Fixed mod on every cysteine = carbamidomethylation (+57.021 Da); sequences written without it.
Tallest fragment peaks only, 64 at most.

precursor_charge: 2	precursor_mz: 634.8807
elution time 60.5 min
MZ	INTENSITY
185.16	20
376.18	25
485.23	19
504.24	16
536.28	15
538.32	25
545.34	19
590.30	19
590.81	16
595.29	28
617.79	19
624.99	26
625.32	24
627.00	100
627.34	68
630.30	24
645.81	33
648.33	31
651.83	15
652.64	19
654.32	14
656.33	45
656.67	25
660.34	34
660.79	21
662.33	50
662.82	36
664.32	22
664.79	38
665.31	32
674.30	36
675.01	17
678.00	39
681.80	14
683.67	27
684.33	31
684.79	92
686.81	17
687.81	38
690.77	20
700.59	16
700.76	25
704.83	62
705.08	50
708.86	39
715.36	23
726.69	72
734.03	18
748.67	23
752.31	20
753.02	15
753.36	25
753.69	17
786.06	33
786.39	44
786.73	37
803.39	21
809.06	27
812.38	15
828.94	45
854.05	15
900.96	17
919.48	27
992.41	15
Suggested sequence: DILVVSPGLTVR
Reliability: tentative
Alternative assignments: none
Precursor neutral mass: 1267.747 Da
Identified fragments: 545.34: y5

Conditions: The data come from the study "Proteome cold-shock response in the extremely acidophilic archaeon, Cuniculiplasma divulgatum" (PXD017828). Origin (species): Cuniculiplasma divulgatum. Sample conditions: strain: S5 (JCM 30642T); material: cells; medium: modified DSMZ medium 88. The digest was prepared with trypsin.